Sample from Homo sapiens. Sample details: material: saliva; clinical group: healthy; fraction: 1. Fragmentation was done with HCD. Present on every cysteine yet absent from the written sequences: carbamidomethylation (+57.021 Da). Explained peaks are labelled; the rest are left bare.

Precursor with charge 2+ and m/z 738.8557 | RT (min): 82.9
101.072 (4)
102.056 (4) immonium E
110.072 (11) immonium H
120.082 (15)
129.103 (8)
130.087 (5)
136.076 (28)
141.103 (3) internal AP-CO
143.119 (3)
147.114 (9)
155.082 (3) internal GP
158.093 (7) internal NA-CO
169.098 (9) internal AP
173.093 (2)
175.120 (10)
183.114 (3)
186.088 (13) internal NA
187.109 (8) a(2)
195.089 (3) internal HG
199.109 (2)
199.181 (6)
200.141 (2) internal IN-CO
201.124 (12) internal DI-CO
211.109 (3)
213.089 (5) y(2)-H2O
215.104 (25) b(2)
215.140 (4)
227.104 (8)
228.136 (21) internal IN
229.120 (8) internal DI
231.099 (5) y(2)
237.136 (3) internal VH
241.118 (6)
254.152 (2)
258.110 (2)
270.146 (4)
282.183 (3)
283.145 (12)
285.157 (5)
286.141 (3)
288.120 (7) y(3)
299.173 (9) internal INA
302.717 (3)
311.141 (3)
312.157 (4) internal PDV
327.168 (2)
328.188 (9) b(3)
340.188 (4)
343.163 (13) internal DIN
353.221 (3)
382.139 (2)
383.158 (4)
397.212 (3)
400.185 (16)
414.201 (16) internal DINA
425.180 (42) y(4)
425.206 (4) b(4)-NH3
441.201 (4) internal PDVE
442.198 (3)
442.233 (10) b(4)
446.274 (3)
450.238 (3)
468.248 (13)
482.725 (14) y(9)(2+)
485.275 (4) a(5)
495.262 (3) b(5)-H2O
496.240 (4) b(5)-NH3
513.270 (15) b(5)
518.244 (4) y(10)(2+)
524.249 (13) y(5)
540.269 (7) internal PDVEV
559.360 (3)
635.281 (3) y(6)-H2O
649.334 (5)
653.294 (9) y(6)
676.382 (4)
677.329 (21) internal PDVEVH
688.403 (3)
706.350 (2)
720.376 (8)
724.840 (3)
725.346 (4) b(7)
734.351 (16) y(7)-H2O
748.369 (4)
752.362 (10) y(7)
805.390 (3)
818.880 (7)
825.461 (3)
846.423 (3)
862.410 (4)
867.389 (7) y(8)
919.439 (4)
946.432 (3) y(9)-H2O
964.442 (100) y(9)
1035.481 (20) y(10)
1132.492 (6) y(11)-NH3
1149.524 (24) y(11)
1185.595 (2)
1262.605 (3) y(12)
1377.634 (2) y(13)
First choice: VDINAPDVEVHGPD (99%)
Molecular formula: C63H97N17O24
Calculated mass: 1475.6892 Da
Mass error: +5.1 ppm
Matched intensity: 68%
Backbone bonds with an ion: 12 of 13
Precursor neutral mass: 1475.697 Da
Stretches of unproven order: P13-D14